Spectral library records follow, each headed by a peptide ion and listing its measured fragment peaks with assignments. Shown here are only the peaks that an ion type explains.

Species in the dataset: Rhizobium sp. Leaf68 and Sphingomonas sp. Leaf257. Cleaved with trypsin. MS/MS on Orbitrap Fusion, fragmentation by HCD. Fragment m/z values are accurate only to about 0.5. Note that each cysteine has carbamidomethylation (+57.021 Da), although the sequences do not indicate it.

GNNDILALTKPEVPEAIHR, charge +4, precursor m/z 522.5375
157.1 23 y(1)-H2O or y(2)²⁺
172.1 21 b(2)
175.1 24 y(1)
312.2 15 y(2)
361.8 100 y(6)²⁺
425.2 17 y(3)
496.3 40 y(4)
514.2 11 b(5)
588.2 18 y(10)²⁺
625.4 27 y(5)
639.0 12 y(11)²⁺
695.6 26 y(12)²⁺
722.4 63 y(6)
723.3 15 y(6) iso1
731.1 61 y(13)²⁺
787.7 25 y(14)²⁺ or b(15)-H2O²⁺
901.5 17 y(16)²⁺
1047.5 49 y(9)
1048.6 18 y(9) iso1
Conf.: 99%

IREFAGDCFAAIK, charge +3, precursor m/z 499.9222
120.1 100 F immonium
129.1 30 y(1)-H2O
147.2 68 y(1)
253.2 25 b(2)-NH3
270.2 15 b(2)
309.3 15 b(5)²⁺
331.3 49 y(3)
355.3 28 y(6)²⁺
371.2 12 a(3)
395.2 22 b(7)²⁺
399.3 33 b(3)
402.3 79 y(4)
403.4 26 y(4) iso1
494.0 9 precursor-H2O³⁺
546.3 92 b(4)
547.3 16 b(4) iso1
549.3 100 y(5)
617.4 72 b(5)
618.3 13 b(5) iso1
674.4 61 b(6)
675.3 15 b(6) iso1
676.3 16 b(12)²⁺
709.4 61 y(6)
710.4 12 y(6) iso1
789.4 95 b(7)
790.3 20 b(7) iso1
824.4 19 y(7)
881.4 29 y(8)
949.4 16 b(8)
Conf.: 99%

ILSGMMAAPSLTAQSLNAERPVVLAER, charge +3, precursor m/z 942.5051
175.1 5 y(1)
199.2 12 a(2)
227.2 7 b(2)
314.1 2 b(3)
353.3 2 b(4)-H2O
484.3 4 b(5)-H2O
502.3 3 b(5)
775.4 3 b(8)
1026.3 100 y(19)²⁺
1051.6 4 y(9)-NH3
1061.7 43 y(20)²⁺
1097.4 22 y(21)²⁺
Conf.: 98%

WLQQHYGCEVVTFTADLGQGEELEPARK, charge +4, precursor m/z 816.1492
120.1 26 F immonium
130.1 13 y(1)-NH3
136.1 19 Y immonium
159.1 41 W immonium
272.2 66 a(2)
300.2 19 b(2)
471.3 61 y(4)
472.3 15 y(4) iso1
600.4 21 y(5)
601.7 40 b(9)²⁺
607.5 24 y(11)²⁺
651.5 56 b(10)²⁺
664.1 22 y(12)²⁺
693.6 22 b(5)
713.5 17 y(6)
721.4 28 y(13)²⁺
757.0 50 y(14)²⁺
807.5 84 y(15)²⁺
842.4 12 y(7)
881.2 57 y(16)²⁺
931.7 100 y(17)²⁺
981.1 36 y(18)²⁺
1028.5 19 y(9)
Conf.: 99%